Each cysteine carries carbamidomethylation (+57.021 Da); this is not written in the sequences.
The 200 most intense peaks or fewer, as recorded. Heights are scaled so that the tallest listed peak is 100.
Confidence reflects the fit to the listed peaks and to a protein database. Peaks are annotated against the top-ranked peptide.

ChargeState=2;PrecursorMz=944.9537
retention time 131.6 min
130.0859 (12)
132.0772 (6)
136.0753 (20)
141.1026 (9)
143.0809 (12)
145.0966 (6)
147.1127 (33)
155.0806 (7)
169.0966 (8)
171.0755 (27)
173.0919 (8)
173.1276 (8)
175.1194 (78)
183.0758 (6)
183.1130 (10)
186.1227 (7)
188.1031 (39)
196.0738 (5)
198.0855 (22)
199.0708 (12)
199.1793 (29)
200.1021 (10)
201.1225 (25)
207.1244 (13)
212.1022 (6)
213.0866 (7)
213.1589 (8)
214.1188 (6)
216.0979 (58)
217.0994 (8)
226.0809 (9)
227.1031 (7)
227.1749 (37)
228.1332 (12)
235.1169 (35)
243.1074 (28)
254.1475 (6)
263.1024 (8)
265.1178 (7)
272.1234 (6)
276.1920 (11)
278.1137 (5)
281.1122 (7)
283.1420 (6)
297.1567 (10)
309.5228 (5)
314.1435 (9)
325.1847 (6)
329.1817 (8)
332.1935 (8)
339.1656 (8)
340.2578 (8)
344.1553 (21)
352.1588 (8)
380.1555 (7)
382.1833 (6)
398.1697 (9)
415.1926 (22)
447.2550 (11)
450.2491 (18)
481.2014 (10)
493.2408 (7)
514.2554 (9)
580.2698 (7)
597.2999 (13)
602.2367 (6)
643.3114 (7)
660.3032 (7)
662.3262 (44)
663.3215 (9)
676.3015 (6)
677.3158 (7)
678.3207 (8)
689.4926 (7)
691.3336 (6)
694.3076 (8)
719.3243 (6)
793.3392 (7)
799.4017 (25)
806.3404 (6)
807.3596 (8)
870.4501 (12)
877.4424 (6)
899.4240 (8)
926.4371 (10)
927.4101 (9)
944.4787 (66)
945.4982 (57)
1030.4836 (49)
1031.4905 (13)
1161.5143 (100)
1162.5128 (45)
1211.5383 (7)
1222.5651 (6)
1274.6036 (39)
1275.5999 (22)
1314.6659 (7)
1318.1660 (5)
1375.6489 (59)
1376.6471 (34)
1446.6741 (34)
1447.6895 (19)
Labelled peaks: y1 +R (175.1194), y3 +QF (450.2491), y6 +SYV (799.4017), y7 +A (870.4501), y8 +C (1030.4836), y9 +M (1161.5143), y10 +I (1274.6036), y11 +T (1375.6489), y12 +A (1446.6741), b2 +VT (201.1225), b5 +NQA (514.2554), b2-H2O (183.1130), b3-H2O (297.1567), b6-H2O (597.2999), a2 (173.1276), internal NQA (314.1435), internal TNQ (344.1553), internal TNQA (415.1926), imm Y (136.0753), y8+i (1031.4905), y9+i (1162.5128), y10+i (1275.5999), y11+i (1376.6471), y12+i (1447.6895)
Best match: VTNQATIMCASYVQFR, firm, 99%
Formula: C81H129N23O25S2
Theoretical neutral mass: 1887.8971 Da
Matched intensity: 41%
Cleavages seen: 10 of 15
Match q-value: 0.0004
From protein: Replication protein A3 (RPA3, A0A674GXB1)
Position in protein: 196-211
Taxon: Taeniopygia guttata
Precursor neutral mass: 1887.893 Da

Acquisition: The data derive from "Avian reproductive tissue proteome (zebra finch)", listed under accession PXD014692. Sampled organism(s): Taeniopygia guttata. Sample details: run type: fraction series; extract: RIPA buffer protein extract, SDS-PAGE in-gel tryptic digest. The proteins had been digested by trypsin. Run on Q Exactive, fragmented with HCD.